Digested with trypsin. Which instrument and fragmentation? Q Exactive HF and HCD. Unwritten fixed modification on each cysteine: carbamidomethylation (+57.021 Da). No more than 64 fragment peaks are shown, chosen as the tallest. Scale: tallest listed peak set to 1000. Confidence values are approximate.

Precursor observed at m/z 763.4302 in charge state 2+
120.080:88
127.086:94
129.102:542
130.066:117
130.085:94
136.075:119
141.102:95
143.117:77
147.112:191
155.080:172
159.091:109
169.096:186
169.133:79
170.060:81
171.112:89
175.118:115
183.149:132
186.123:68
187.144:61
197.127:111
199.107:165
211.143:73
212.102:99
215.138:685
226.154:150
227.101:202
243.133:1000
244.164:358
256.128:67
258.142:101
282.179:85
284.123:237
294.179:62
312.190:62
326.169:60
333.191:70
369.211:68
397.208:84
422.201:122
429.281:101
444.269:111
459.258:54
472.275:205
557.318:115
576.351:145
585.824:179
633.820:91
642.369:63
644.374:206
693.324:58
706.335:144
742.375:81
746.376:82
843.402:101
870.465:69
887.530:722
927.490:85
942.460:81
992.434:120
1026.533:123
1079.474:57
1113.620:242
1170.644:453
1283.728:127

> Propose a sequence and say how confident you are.
- IEIGPEPTLFGKPK (prob. 99%)

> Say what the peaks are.
147.112 y_1 | 244.164 y_2 | 429.281 y_4 | 576.351 y_5 | 887.530 y_8 | 444.269 y_8++ | 1113.620 y_10 | 557.318 y_10++ | 1170.644 y_11 | 585.824 y_11++ | 1283.728 y_12 | 642.369 y_12++ | 243.133 b_2 | 129.102 y_1-H2O | 130.085 y_1-NH3 | 226.154 y_2-H2O | 215.138 a_2 | 127.086 int. GP-CO | 143.117 int. IG-CO | 155.080 int. GP | 171.112 int. IG | 186.123 int. GK | 199.107 int. PT | 227.101 int. PE | 284.123 int. GPE | 294.179 int. PTL-H2O | 312.190 int. PTL | 333.191 int. FGK | 397.208 int. EIGP | 459.258 int. PTLF | 644.374 int. PTLFGK | 120.080 imm. F

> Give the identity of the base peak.
You are looking at b_2 at m/z 243.133, which corresponds to the first 2 residues (IE), charge 1+.

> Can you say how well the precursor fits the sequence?
The calculated m/z equals 763.4349; accordingly, the error equals -6.1 ppm.

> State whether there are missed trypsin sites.
None were missed.